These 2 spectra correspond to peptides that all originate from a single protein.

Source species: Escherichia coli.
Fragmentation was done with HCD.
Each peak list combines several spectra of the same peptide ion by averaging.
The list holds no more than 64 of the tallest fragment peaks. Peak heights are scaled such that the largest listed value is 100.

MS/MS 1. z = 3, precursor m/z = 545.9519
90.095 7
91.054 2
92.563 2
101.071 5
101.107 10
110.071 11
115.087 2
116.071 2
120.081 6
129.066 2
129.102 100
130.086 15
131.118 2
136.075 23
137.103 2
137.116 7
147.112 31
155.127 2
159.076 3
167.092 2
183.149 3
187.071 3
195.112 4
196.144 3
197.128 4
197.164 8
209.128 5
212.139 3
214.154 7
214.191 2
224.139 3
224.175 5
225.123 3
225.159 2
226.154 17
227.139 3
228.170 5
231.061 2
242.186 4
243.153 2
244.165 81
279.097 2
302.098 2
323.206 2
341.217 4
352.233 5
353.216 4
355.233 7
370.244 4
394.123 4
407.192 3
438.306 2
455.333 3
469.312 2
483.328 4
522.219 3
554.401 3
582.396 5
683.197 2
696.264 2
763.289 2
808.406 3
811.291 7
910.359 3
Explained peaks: {"147.112": "y1", "244.165": "y2", "763.289": "y7", "242.186": "b2", "370.244": "b3", "483.328": "b4", "582.396": "b5", "129.102": "y1-H2O", "130.086": "y1-NH3", "226.154": "y2-H2O", "227.139": "y2-NH3", "224.175": "b2-H2O", "225.159": "b2-NH3", "352.233": "b3-H2O", "353.216": "b3-NH3", "101.107": "a1", "214.191": "a2", "455.333": "a4", "554.401": "a5", "159.076": "internal-DA-CO", "187.071": "internal-DA", "228.170": "internal-VK", "231.061": "internal-DD", "279.097": "internal-YD", "302.098": "internal-DDA", "341.217": "internal-QIV", "355.233": "internal-LQI", "394.123": "internal-YDD", "407.192": "internal-KYD", "469.312": "internal-QIVK", "522.219": "internal-KYDD", "101.071": "immonium Q", "136.075": "immonium Y"}
Candidate peptides:
* KLQIVKYDDACDPK - almost certain

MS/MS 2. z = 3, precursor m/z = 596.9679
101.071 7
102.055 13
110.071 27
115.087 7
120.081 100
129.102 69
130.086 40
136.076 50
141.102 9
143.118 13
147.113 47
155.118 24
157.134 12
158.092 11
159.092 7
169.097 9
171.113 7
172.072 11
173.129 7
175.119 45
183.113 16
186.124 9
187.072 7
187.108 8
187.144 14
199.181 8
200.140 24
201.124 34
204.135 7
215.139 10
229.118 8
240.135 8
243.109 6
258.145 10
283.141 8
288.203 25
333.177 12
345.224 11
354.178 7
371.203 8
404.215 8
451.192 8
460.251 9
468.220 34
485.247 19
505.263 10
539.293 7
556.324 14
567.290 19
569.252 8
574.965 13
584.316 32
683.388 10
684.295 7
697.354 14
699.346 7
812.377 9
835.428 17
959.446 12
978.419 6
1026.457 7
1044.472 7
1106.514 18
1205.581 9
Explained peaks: {"147.113": "y1", "333.177": "y3", "404.215": "y4", "505.263": "y5", "812.377": "y8", "959.446": "y9", "1106.514": "y10", "1205.581": "y11", "186.124": "b2", "371.203": "b4", "485.247": "b5", "584.316": "b6", "683.388": "b7", "129.102": "y1-H2O", "130.086": "y1-NH3", "258.145": "y2-H2O", "169.097": "b2-NH3", "283.141": "b3-NH3", "354.178": "b4-NH3", "468.220": "b5-NH3", "567.290": "b6-NH3", "556.324": "a6", "143.118": "internal-GI-CO", "171.113": "internal-GI", "172.072": "internal-GN", "187.072": "internal-GE", "187.144": "internal-IT-CO", "215.139": "internal-IT", "243.109": "internal-GNA", "460.251": "internal-NVVF", "102.055": "immonium E", "120.081": "immonium F"}
Candidate peptides:
* KGNANVVFFDGITAGEK with a sodium ion in place of a proton (+21.982 Da) (unlocalised) - almost certain

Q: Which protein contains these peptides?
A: Leu/Ile/Val-binding protein (livJ, P0AD96).

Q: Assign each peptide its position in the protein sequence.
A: KLQIVKYDDACDPK (66-79), KGNANVVFFDGITAGEK (187-203).

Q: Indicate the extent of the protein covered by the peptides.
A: 31 of 367 residues (8%).